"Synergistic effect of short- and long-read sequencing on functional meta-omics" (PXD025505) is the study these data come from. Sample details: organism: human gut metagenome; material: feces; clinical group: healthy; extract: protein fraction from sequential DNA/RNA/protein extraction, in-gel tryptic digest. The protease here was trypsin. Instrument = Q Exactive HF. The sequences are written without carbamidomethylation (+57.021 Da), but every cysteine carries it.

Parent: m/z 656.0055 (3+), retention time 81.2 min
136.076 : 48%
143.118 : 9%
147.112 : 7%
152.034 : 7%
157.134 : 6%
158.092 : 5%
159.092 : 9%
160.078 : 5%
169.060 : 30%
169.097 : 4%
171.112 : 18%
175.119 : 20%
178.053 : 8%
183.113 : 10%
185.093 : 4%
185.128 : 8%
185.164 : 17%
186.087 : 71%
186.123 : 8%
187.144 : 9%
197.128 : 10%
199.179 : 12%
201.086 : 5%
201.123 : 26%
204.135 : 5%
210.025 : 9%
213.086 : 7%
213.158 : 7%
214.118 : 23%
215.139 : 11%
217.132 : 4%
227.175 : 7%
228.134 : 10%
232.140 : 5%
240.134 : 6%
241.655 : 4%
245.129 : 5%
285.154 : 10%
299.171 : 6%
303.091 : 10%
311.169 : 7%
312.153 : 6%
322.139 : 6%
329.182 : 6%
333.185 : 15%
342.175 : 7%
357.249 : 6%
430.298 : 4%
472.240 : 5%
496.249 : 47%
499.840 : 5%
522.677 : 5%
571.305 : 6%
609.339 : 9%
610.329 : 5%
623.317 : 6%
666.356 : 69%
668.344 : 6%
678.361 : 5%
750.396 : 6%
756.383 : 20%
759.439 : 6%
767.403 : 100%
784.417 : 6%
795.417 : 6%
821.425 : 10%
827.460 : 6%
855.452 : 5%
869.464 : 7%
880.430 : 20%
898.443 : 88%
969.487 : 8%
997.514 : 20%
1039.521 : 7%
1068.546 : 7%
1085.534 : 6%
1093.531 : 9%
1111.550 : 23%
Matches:
1) GQVTELGAVNVMTGIYTGR: 0.99
Mods: none
Molecular formula: C84H140N24O28S
Calculated mass: 1964.9990 Da
Intensity explained: 71%
Bonds covered: 13 of 18
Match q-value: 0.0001
Observed mass: 1964.995 Da
Residues the ladder does not order: G1-Q2, T4-A8
Fragment matches:
m/z 136.076: immonium Y
m/z 143.118: int(LG-CO)
m/z 158.092: a2
m/z 169.060: b2-NH3
m/z 171.112: int(LG)
m/z 175.119: y1
m/z 183.113: int(VT-H2O)
m/z 186.087: b2
m/z 186.123: int(VN-CO)
m/z 201.123: int(VT)
m/z 214.118: int(VN)
m/z 228.134: int(QV)
m/z 232.140: y2
m/z 285.154: b3
m/z 311.169: int(QVT-H2O)
m/z 322.139: int(YTG)
m/z 329.182: int(QVT)
m/z 333.185: y3
m/z 342.175: int(GAVN)
m/z 496.249: y4
m/z 609.339: y5
m/z 666.356: y6
m/z 756.383: b8
m/z 767.403: y7
m/z 827.460: a9
m/z 855.452: b9
m/z 880.430: y8-H2O
m/z 898.443: y8
m/z 969.487: b10
m/z 997.514: y9
m/z 1093.531: y10-H2O
m/z 1111.550: y10